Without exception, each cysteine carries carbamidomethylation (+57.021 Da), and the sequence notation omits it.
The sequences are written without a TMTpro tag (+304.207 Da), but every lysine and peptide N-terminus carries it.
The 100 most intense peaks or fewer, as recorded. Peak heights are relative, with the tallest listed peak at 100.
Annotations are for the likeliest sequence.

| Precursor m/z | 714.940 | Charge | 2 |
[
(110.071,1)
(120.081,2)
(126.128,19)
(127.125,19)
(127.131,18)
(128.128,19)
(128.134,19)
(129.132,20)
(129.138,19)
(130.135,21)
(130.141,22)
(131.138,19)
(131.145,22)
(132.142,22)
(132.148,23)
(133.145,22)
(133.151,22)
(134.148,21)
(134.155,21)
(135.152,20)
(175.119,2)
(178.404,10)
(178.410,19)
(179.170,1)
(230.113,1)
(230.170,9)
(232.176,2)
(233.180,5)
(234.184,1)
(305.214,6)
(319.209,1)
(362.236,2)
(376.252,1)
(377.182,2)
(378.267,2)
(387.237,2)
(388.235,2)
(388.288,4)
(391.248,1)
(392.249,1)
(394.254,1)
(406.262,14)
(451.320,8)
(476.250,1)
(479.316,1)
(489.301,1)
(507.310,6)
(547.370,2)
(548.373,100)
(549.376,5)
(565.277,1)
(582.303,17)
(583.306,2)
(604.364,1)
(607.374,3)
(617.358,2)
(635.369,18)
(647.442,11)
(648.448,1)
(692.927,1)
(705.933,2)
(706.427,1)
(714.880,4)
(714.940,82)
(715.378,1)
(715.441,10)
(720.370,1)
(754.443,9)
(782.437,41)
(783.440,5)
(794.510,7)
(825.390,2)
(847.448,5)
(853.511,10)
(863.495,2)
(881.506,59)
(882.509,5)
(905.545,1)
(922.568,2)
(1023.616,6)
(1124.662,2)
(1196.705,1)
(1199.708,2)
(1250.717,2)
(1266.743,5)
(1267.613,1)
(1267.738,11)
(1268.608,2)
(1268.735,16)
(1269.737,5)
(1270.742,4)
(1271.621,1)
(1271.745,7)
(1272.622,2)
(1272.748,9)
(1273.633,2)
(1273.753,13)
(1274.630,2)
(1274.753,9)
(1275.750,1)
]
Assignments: 120.081 Imm-F, 126.128 tag reporter, 127.125 tag reporter, 127.131 tag reporter, 128.128 tag reporter, 128.134 tag reporter, 129.132 tag reporter, 129.138 tag reporter, 130.135 tag reporter, 130.141 tag reporter, 131.138 tag reporter, 131.145 tag reporter, 132.142 tag reporter, 132.148 tag reporter, 133.145 tag reporter, 133.151 tag reporter, 134.148 tag reporter, 134.155 tag reporter, 135.152 tag reporter, 230.113 TQ internal, 305.214 cleaved tag, 377.182 TQF internal, 378.267 a(1), 406.262 b(1), 451.320 y(1), 476.250 TQFV internal, 479.316 a(2), 489.301 b(2)-18, 507.310 b(2), 548.373 y(2), 549.376 y(2) M+1, 607.374 a(3), 617.358 b(3)-18, 635.369 b(3), 647.442 y(3), 648.448 y(3) M+1, 705.933 p-18^2, 714.940 p^2, 715.441 p^2 M+1, 754.443 a(4), 782.437 b(4), 783.440 b(4) M+1, 794.510 y(4), 853.511 a(5), 863.495 b(5)-18, 881.506 b(5), 882.509 b(5) M+1, 905.545 y(5)-17, 922.568 y(5), 1023.616 y(6)
Match: TTQFVPK (0.99)
Chemical formula: C54[13C]14H111N11[15N]4O17; Calculated mass: 1427.8633 Da; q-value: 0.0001; Protein: Sentrin-specific protease 2 (SENP2, Q9HC62); Protein positions: 265-271; Observed mass: 1427.865 Da; Residues whose order the peaks leave open: none

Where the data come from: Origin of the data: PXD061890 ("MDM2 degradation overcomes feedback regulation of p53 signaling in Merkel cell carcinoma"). The biological source of the sample is Homo sapiens. Enzyme used for proteolysis: trypsin. Fragmentation by HCD; spectra measured on Orbitrap Fusion Lumos.